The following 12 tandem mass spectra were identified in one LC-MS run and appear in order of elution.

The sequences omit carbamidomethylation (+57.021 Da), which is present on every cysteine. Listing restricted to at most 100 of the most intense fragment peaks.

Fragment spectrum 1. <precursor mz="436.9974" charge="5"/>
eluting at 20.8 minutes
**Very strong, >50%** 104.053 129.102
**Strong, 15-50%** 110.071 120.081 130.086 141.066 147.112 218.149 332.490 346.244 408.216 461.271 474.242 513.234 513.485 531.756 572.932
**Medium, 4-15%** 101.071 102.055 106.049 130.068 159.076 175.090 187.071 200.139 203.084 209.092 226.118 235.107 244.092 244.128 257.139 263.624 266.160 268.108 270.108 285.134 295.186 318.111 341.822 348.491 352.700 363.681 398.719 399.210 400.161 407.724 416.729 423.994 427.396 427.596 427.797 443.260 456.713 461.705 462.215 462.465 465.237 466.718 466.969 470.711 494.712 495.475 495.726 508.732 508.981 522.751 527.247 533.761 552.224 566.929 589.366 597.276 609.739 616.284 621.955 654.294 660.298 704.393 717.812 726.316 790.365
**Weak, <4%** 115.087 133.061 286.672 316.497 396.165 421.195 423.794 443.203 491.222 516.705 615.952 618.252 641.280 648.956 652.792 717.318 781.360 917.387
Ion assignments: 101.071 is imm Q | 102.055 is imm E | 104.053 is imm M | 110.071 is imm H | 120.081 is imm F | 129.102 is y1-H2O | 130.086 is y1-NH3 | 147.112 is y1 | 159.076 is internal AD-CO | 175.090 is a2 | 187.071 is internal AD | 200.139 is y2-H2O | 203.084 is b2 | 218.149 is y2 | 244.092 is internal DQ | 244.128 is internal DK | 257.139 is internal FH-CO | 266.160 is internal HK | 285.134 is internal FH | 286.672 is y5-NH3²⁺ | 295.186 is y5²⁺ | 316.497 is y8³⁺ | 318.111 is b3 | 346.244 is y3 | 352.700 is y6²⁺ | 400.161 is internal DFH | 407.724 is y7-H2O²⁺ | 408.216 is y7-NH3²⁺ | 416.729 is y7²⁺ | 443.260 is y4-H2O | 461.271 is y4 | 465.237 is y8-H2O²⁺ | 474.242 is y8²⁺ | 494.712 is b8²⁺ | 522.751 is y9-H2O²⁺ | 527.247 is y13³⁺ | 531.756 is y9²⁺ | 572.932 is y14³⁺ | 589.366 is y5 | 597.276 is y10²⁺ | 621.955 is y15³⁺ | 652.792 is y11-H2O²⁺ | 660.298 is y16³⁺ | 704.393 is y6 | 717.318 is y12-H2O²⁺ | 717.812 is y12-NH3²⁺ | 726.316 is y12²⁺ | 781.360 is y13-H2O²⁺ | 790.365 is y13²⁺
Best candidate: MADFHKEEMDDQDKDKAK (confidence 99%)
Precursor error: -0.4 ppm; Intensity explained: 65%

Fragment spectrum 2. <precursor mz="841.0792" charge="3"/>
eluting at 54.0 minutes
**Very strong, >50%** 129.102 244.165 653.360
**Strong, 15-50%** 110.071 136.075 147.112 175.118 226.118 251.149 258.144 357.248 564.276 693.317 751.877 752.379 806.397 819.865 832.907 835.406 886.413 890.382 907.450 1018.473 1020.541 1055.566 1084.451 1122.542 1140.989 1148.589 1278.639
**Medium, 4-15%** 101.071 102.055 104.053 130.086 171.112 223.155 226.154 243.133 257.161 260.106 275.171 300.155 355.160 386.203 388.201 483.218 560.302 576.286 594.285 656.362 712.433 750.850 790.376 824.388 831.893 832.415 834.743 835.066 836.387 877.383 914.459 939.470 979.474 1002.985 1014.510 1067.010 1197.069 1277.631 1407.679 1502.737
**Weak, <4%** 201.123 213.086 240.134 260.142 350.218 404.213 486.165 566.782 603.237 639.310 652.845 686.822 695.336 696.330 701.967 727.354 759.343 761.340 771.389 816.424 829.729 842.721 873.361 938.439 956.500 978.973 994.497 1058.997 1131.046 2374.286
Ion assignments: 101.071 is imm Q | 102.055 is imm E | 104.053 is imm M | 136.075 is imm Y | 175.118 is y1 | 260.142 is b2 | 355.160 is internal PQE | 388.201 is b3 | 483.218 is internal PQEQ | 564.276 is y4 | 686.822 is b11²⁺ | 693.317 is y5 | 750.850 is b12²⁺ | 751.877 is y12²⁺ | 752.379 is y12²⁺ isotope | 759.343 is b6 | 806.397 is y6 | 834.743 is p-H2O³⁺ | 835.066 is p-NH3³⁺ | 835.406 is p-NH3³⁺ isotope | 873.361 is b7-NH3 | 890.382 is b7 | 907.450 is y7 | 914.459 is b15²⁺ | 978.973 is b16²⁺ | 979.474 is b16²⁺ isotope | 1002.985 is y16²⁺ | 1018.473 is b8 | 1020.541 is y8 | 1067.010 is y17²⁺ | 1122.542 is y18-NH3²⁺ | 1131.046 is y18²⁺ | 1148.589 is y9 | 1277.631 is y10 | 1278.639 is y10 isotope | 1502.737 is y12
Best candidate: KMQQENMKPQEQLTLEPYER picked at isotope +1 (confidence 90%)
Intensity explained: 37%

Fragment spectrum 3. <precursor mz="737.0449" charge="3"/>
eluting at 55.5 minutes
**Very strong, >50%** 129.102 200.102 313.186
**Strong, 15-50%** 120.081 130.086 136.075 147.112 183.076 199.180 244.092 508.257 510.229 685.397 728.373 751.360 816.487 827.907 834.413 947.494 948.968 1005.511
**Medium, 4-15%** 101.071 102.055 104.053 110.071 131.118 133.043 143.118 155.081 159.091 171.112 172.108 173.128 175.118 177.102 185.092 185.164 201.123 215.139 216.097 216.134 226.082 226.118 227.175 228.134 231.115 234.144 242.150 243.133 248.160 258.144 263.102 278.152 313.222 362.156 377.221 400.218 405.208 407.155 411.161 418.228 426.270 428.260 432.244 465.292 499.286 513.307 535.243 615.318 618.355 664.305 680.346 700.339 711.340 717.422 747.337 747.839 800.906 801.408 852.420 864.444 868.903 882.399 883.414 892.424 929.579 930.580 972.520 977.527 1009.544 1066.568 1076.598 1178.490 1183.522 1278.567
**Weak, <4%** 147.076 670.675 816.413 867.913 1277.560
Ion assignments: 101.071 is imm Q | 102.055 is imm E | 104.053 is imm M | 120.081 is imm F | 129.102 is y1-H2O | 130.086 is y1-NH3 | 147.112 is y1 | 172.108 is a2 | 183.076 is b2-NH3 | 200.102 is b2 | 226.082 is internal GEG-H2O | 244.092 is internal GEG | 278.152 is y2 | 313.186 is b3 | 377.221 is y3 | 400.218 is internal PSKS | 426.270 is b4 | 670.675 is y19³⁺ | 827.907 is y16²⁺ | 882.399 is y8 | 883.414 is y17-H2O²⁺ | 892.424 is y17²⁺ | 948.968 is y18²⁺ | 1005.511 is y19²⁺
Best candidate: AQLLEPSKSASSKGEGFDVMK (confidence 90%)
Precursor error: +1.5 ppm; Intensity explained: 43%
Likely interfering peptide: FDAERPVDCSVIVVNKQTK [z=3] - 248.160 is y2 | 263.102 is b2 | 618.355 is y5 | 717.422 is y6 | 816.487 is y7 | 929.579 is y8

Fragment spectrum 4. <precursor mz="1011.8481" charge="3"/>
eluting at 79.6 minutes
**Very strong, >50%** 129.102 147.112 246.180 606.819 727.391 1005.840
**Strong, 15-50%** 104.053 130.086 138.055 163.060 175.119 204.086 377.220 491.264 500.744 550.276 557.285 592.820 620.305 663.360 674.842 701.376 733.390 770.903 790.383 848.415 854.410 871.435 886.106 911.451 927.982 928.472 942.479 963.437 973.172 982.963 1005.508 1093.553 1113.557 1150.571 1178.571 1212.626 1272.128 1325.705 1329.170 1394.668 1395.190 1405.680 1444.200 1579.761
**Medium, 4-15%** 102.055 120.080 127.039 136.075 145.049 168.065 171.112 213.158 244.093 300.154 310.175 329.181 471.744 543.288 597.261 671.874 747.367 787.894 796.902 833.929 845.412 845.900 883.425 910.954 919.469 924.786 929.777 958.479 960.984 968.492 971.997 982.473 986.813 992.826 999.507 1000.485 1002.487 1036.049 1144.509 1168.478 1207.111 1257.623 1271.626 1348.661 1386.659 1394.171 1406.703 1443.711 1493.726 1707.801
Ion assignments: 102.055 is imm E | 104.053 is imm M | 129.102 is y1-H2O | 130.086 is y1-NH3 | 147.112 is y1 | 171.112 is internal GL | 213.158 is internal IV | 244.093 is internal EN | 246.180 is y2 | 329.181 is internal IQS | 377.220 is y3 | 491.264 is y4 | 500.744 is b9²⁺ | 557.285 is b10²⁺ | 606.819 is b11²⁺ | 620.305 is y5 | 663.360 is b12²⁺ | 674.842 is y12²⁺ | 727.391 is b13²⁺ | 733.390 is y6 | 770.903 is b14²⁺ | 790.383 is y15²⁺ | 833.929 is b16-H2O²⁺ | 845.412 is y16-H2O²⁺ | 845.900 is y16-NH3²⁺ | 848.415 is y7 | 854.410 is y16²⁺ | 871.435 is b17²⁺ | 910.954 is y17²⁺ | 911.451 is y17²⁺ isotope | 919.469 is b18-NH3²⁺ | 927.982 is b18²⁺ | 963.437 is y8 | 973.172 is y27³⁺ | 982.473 is b9-H2O | 1000.485 is b9 | 1005.508 is p-H2O³⁺ | 1005.840 is p-NH3³⁺ | 1113.557 is b10 | 1150.571 is b22²⁺ | 1178.571 is y10 | 1207.111 is b23²⁺ | 1212.626 is b11 | 1271.626 is b24²⁺ | 1272.128 is b24²⁺ isotope | 1325.705 is b12 | 1348.661 is y12 | 1394.171 is b26²⁺ | 1394.668 is b26²⁺ isotope | 1395.190 is y26²⁺ | 1405.680 is y13 | 1443.711 is b27²⁺ | 1579.761 is y15 | 1707.801 is y16
Best candidate: DKGTGREQQIVIQSSGGLSKDDIENMVK picked at isotope +1 (confidence 90%)
Intensity explained: 69%

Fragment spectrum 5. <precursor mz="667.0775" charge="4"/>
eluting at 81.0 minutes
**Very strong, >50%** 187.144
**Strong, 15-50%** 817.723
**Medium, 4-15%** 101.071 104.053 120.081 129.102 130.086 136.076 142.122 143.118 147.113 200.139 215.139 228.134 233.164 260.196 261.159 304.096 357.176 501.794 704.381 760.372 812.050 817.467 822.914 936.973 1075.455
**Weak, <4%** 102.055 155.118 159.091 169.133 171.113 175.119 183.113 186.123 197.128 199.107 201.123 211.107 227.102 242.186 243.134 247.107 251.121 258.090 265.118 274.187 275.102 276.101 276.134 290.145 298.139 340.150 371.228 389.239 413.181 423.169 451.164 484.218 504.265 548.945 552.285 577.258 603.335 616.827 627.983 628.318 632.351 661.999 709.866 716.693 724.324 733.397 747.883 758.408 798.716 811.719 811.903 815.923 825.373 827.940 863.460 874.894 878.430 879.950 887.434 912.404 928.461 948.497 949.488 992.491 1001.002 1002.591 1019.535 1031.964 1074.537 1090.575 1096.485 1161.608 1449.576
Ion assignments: 101.071 is imm Q | 102.055 is imm E | 104.053 is imm M | 120.081 is imm F | 129.102 is y1-H2O | 130.086 is y1-NH3 | 143.118 is internal IG-CO | 147.113 is y1 | 171.113 is internal IG | 183.113 is internal TV-H2O | 186.123 is internal GK | 187.144 is a2 | 197.128 is b2-H2O | 201.123 is internal TV | 215.139 is b2 | 242.186 is y2-H2O | 243.134 is internal EL | 260.196 is y2 | 276.134 is internal FQ | 304.096 is internal GDM | 371.228 is y3-H2O | 389.239 is y3 | 451.164 is internal GDMF | 501.794 is y9²⁺ | 504.265 is y4 | 603.335 is y5 | 704.381 is y6 | 716.693 is y18³⁺ | 758.408 is y13²⁺ | 760.372 is y19³⁺ | 798.716 is y20³⁺ | 815.923 is y14²⁺ | 817.467 is y7 | 817.723 is y21³⁺ | 879.950 is y15²⁺ | 928.461 is y16-NH3²⁺ | 936.973 is y16²⁺ | 992.491 is y17-NH3²⁺ | 1001.002 is y17²⁺ | 1074.537 is y18²⁺
Best candidate: TIGDMFQNQDRNQDGKITVDELK (confidence 99%)
Precursor error: -0.2 ppm; Intensity explained: 63%

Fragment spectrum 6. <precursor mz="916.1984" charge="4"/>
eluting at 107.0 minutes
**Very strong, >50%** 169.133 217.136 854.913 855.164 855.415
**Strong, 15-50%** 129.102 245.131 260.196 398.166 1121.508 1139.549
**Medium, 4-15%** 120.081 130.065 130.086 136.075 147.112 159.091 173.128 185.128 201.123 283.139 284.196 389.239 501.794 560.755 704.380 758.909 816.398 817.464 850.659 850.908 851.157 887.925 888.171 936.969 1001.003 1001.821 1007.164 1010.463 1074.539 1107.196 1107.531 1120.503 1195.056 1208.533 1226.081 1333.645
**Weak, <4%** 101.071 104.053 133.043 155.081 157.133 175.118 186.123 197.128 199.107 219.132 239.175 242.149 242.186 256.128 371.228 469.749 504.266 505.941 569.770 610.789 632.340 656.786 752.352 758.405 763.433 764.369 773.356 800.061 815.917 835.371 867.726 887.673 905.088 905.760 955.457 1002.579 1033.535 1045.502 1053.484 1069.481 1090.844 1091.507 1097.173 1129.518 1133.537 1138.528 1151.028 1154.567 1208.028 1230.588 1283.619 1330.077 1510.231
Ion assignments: 101.071 is imm Q | 104.053 is imm M | 120.081 is imm F | 129.102 is y1-H2O | 130.086 is y1-NH3 | 147.112 is y1 | 155.081 is internal PG | 173.128 is internal TV-CO | 186.123 is internal GK | 201.123 is internal TV | 217.136 is a2 | 242.186 is y2-H2O | 245.131 is b2 | 260.196 is y2 | 283.139 is internal PGQ | 371.228 is y3-H2O | 389.239 is y3 | 398.166 is internal PGQD | 501.794 is y9²⁺ | 504.266 is y4 | 505.941 is y13³⁺ | 704.380 is y6 | 758.405 is y13²⁺ | 758.909 is y13²⁺ isotope | 815.917 is y14²⁺ | 817.464 is y7 | 854.913 is y30⁴⁺ | 855.164 is y30⁴⁺ isotope | 855.415 is y22³⁺ | 887.673 is y31⁴⁺ | 887.925 is y31⁴⁺ isotope | 888.171 is y31⁴⁺ 2nd isotope | 936.969 is y16²⁺ | 1001.003 is y17²⁺ | 1002.579 is y9 | 1007.164 is y26³⁺ | 1045.502 is y27³⁺ | 1074.539 is y18²⁺ | 1091.507 is b29³⁺ | 1107.196 is y29³⁺ | 1107.531 is y29³⁺ isotope | 1139.549 is y30³⁺ | 1226.081 is y21²⁺ | 1510.231 is y26²⁺
Best candidate: LMPGQDPEKTIGDMFQNQDRNQDGKITVDELK picked at isotope +1 (confidence 90%)
Intensity explained: 69%

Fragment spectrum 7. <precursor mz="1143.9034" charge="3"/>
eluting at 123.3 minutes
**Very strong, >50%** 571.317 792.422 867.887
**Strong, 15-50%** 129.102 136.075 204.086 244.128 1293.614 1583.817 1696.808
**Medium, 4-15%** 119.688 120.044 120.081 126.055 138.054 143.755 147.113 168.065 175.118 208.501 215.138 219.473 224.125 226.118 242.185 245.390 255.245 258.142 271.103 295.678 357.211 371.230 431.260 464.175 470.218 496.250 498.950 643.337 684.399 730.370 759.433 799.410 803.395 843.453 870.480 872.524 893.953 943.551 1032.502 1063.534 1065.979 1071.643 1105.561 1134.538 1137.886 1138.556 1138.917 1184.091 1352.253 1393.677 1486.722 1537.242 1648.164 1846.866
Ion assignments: 120.081 is imm F | 129.102 is y1-H2O | 136.075 is imm Y | 147.113 is y1 | 226.118 is b2-H2O | 242.185 is y2-H2O | 244.128 is b2 | 258.142 is b5²⁺ | 357.211 is b3 | 431.260 is y4 | 643.337 is b6 | 730.370 is b7 | 759.433 is y7 | 792.422 is y15²⁺ | 843.453 is b8 | 872.524 is y8 | 943.551 is y9 | 1063.534 is b10 | 1071.643 is y10 | 1137.886 is p-NH3³⁺ | 1293.614 is y24²⁺ | 1393.677 is y26²⁺ | 1583.817 is y15
Best candidate: DKITGQSLGYGFVNYSDPNDADKAINTLNGLK picked at isotope +1 (confidence 85%) or DKITGQSLGYGFVN[+0.9840]YSDPNDADKAINTLNGLK (confidence 5%)
Intensity explained: 46%

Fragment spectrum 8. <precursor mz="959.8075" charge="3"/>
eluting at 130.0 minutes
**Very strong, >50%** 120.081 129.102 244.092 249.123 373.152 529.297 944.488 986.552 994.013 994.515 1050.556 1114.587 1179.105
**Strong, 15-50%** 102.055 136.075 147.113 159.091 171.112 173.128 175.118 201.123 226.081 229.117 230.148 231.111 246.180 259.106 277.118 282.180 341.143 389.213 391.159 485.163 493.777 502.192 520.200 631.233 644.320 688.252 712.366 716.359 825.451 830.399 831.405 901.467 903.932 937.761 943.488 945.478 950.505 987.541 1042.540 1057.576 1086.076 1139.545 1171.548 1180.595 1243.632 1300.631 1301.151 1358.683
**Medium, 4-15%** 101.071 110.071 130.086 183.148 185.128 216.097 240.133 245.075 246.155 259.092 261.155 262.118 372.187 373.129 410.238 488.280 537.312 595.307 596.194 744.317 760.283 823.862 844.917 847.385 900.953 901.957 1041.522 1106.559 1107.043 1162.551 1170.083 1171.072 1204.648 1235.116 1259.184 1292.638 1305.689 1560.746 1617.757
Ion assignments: 101.071 is imm Q | 102.055 is a1 | 110.071 is imm H | 120.081 is imm F | 129.102 is y1-H2O | 130.086 is y1-NH3 | 147.113 is y1 | 173.128 is internal LS-CO | 185.128 is internal AL | 201.123 is internal LS | 216.097 is internal NE-CO | 226.081 is internal NE-H2O | 229.117 is internal DL | 244.092 is internal NE | 249.123 is a2 | 259.092 is internal EE | 259.106 is b2-H2O | 261.155 is y2 | 262.118 is internal FN | 277.118 is b2 | 372.187 is y3-NH3 | 373.152 is b3-H2O | 389.213 is y3 | 391.159 is b3 | 488.280 is y4 | 502.192 is b4-H2O | 520.200 is b4 | 631.233 is b5-H2O | 688.252 is b6-H2O | 712.366 is y6 | 716.359 is y12²⁺ | 760.283 is b7-NH3 | 825.451 is y7 | 900.953 is y15²⁺ | 950.505 is y16²⁺ | 994.013 is y17²⁺ | 994.515 is y17²⁺ isotope | 1050.556 is y18²⁺ | 1086.076 is y19²⁺ | 1114.587 is y20²⁺ | 1139.545 is y10-NH3 | 1170.083 is y21-H2O²⁺ | 1171.548 is b11-H2O | 1179.105 is y21²⁺ | 1235.116 is y22-NH3²⁺ | 1243.632 is y22²⁺ | 1300.631 is y23²⁺
Best candidate: EFNEEGALSVLQQFKESDLSHVQNK picked at isotope +1 (confidence 90%)
Intensity explained: 58%

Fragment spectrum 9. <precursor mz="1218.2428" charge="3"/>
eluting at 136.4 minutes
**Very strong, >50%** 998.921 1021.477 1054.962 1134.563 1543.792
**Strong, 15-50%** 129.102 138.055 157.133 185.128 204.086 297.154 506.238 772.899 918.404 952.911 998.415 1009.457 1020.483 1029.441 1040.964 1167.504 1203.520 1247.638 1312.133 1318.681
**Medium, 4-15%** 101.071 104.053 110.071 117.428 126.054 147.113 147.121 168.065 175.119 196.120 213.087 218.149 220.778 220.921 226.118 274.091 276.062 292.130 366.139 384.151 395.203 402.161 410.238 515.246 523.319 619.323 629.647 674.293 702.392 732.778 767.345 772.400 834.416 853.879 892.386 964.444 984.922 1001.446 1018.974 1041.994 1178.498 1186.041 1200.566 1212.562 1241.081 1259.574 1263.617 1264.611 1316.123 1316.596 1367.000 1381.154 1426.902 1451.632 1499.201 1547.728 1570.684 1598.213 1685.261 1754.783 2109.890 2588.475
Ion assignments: 101.071 is imm Q | 104.053 is imm M | 110.071 is imm H | 129.102 is y1-H2O | 147.113 is y1 | 157.133 is a2 | 185.128 is b2 | 218.149 is y2 | 226.118 is internal PQ | 276.062 is internal DC | 297.154 is internal PQA | 410.238 is internal IPQA | 506.238 is y4 | 523.319 is internal PQAIL | 619.323 is y5 | 772.400 is y14²⁺ | 772.899 is y14²⁺ isotope | 853.879 is b15²⁺ | 892.386 is b8 | 918.404 is b16²⁺ | 964.444 is y8 | 998.415 is b17²⁺ | 998.921 is b17²⁺ isotope | 1001.446 is a9 | 1021.477 is y9 | 1029.441 is b9 | 1041.994 is y18²⁺ | 1054.962 is b18²⁺ | 1134.563 is y10 | 1167.504 is b20²⁺ | 1247.638 is y11 | 1259.574 is b22²⁺ | 1263.617 is y22²⁺ | 1312.133 is y23²⁺ | 1316.123 is b23²⁺ | 1318.681 is y12 | 1543.792 is y14
Best candidate: AIVDCGFEHPSEVQHECIPQAILGMDVLCQAK picked at isotope +1 (confidence 90%)
Intensity explained: 62%

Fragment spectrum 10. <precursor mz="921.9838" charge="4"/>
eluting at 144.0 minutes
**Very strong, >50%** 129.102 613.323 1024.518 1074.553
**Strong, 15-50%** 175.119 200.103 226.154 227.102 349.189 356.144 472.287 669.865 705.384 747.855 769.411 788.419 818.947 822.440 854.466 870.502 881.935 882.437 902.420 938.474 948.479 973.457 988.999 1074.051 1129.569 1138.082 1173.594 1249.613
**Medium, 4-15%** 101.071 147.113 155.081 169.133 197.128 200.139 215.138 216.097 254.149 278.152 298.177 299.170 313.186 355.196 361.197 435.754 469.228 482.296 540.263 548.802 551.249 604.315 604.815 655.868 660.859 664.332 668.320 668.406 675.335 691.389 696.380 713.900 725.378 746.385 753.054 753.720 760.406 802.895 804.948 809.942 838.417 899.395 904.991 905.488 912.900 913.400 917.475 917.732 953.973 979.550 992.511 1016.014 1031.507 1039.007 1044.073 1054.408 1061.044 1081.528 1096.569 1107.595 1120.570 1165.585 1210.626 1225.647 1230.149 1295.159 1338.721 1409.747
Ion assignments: 101.071 is imm Q | 129.102 is y1-H2O | 147.113 is y1 | 169.133 is internal PV-CO | 197.128 is internal PV | 200.103 is internal AQ | 215.138 is internal TI | 216.097 is internal QS | 226.154 is internal KP | 227.102 is internal PE | 278.152 is y2 | 298.177 is internal PVT | 299.170 is internal AQV | 313.186 is internal SKP | 349.189 is y3 | 356.144 is internal PEE | 435.754 is b8²⁺ | 469.228 is internal PEEI | 472.287 is b4 | 540.263 is internal PEEIA | 548.802 is b10²⁺ | 551.249 is y5 | 604.315 is b11-H2O²⁺ | 604.815 is b11-NH3²⁺ | 613.323 is b11²⁺ | 660.859 is b12-H2O²⁺ | 664.332 is y6 | 668.320 is internal PEEIAQ | 668.406 is b6 | 669.865 is b12²⁺ | 696.380 is b13-H2O²⁺ | 705.384 is b13²⁺ | 760.406 is b14-H2O²⁺ | 769.411 is b14²⁺ | 802.895 is y15²⁺ | 809.942 is b15-H2O²⁺ | 818.947 is b15²⁺ | 838.417 is y16²⁺ | 854.466 is b16²⁺ | 870.502 is b8 | 881.935 is y17²⁺ | 882.437 is y17²⁺ isotope | 904.991 is b17²⁺ | 905.488 is b17²⁺ isotope | 917.475 is p-NH3⁴⁺ | 917.732 is p-NH3⁴⁺ isotope | 938.474 is y18²⁺ | 948.479 is y9 | 988.999 is y19²⁺ | 1016.014 is y20-NH3²⁺ | 1024.518 is y20²⁺ | 1074.051 is y21²⁺ | 1074.553 is y21²⁺ isotope | 1129.569 is y22-NH3²⁺ | 1138.082 is y22²⁺ | 1173.594 is y23²⁺ | 1225.647 is b11 | 1230.149 is y24²⁺ | 1338.721 is b12
Best candidate: KQSKPVTTPEEIAQVATISANGDKEIGNIISDAMK picked at isotope +1 (confidence 90%)
Intensity explained: 71%

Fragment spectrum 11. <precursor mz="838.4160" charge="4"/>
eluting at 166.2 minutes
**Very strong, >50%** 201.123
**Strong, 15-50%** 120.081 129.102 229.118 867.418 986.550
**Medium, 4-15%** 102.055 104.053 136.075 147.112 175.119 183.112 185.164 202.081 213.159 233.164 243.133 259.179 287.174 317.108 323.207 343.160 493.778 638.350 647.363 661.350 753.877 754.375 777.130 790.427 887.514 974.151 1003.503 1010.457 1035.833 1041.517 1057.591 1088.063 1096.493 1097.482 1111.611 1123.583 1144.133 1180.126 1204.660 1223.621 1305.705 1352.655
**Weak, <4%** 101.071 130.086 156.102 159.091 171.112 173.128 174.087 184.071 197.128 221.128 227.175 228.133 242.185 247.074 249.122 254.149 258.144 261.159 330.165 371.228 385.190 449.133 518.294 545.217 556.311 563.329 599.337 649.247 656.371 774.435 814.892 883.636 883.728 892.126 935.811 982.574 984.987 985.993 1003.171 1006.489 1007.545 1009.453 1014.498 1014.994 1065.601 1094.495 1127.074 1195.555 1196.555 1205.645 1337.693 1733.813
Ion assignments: 101.071 is imm Q | 102.055 is imm E | 104.053 is imm M | 120.081 is imm F | 174.087 is internal NS-CO | 175.119 is y1 | 184.071 is internal NS-H2O | 201.123 is a2 | 202.081 is internal NS | 227.175 is internal IL | 228.133 is internal LN | 229.118 is b2 | 242.185 is internal LK | 247.074 is internal DM | 317.108 is internal NSD | 323.207 is internal PPK | 343.160 is b3 | 449.133 is internal SDMD | 545.217 is b5 | 563.329 is y4 | 638.350 is internal PPKSEV | 867.418 is y15²⁺ | 892.126 is y24³⁺ | 935.811 is y25³⁺ | 974.151 is y26³⁺ | 1003.171 is y27³⁺ | 1003.503 is y27³⁺ isotope | 1009.453 is y8 | 1010.457 is y8 isotope | 1088.063 is y19²⁺ | 1096.493 is y9 | 1123.583 is y20²⁺ | 1180.126 is y21²⁺ | 1195.555 is y10 | 1196.555 is y10 isotope | 1337.693 is y24²⁺ | 1733.813 is y15
Best candidate: DLNSDMDSILASLKLPPKSEVSSDEDIQFR picked at isotope +1 (confidence 90%)
Intensity explained: 50%

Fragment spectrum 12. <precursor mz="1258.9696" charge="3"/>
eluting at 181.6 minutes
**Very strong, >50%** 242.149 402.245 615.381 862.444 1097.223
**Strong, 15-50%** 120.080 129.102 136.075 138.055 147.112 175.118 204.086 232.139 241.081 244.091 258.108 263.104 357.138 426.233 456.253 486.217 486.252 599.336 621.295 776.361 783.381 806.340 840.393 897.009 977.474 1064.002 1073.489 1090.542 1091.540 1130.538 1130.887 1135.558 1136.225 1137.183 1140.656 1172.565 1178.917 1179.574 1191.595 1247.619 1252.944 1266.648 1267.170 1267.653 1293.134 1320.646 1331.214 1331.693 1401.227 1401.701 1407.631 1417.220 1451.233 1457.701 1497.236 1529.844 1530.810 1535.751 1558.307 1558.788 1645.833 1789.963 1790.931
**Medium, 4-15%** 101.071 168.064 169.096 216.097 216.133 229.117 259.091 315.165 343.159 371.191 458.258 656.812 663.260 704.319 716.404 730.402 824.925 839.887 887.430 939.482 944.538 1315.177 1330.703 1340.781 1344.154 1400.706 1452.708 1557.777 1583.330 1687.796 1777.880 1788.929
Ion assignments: 101.071 is imm Q | 175.118 is y1 | 232.139 is y2 | 242.149 is b2 | 343.159 is internal DGLG | 371.191 is b3 | 402.245 is y4 | 458.258 is internal ELSK | 486.217 is b4 | 783.381 is b7 | 824.925 is y15²⁺ | 862.444 is y8 | 977.474 is y9 | 1064.002 is b20²⁺ | 1090.542 is y10 | 1091.540 is y10 isotope | 1135.558 is y32³⁺ | 1191.595 is y11 | 1252.944 is p-H2O³⁺ | 1266.648 is y24²⁺ | 1320.646 is y12 | 1330.703 is y25²⁺ | 1331.214 is y25²⁺ isotope | 1535.751 is y14 | 1777.880 is y16
Best candidate: IQEDPSLCGDKPSISAVTVELSKETLDTMLDGLGR (confidence 99%)
Precursor error: +4.4 ppm; Intensity explained: 31%

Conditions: organism=Homo sapiens. The sample: method: strong cation exchange fractionation; extract: strong cation exchange peptide fraction; fraction: SCX fraction 5. Protein digestion was performed with trypsin. The fragmentation method was HCD.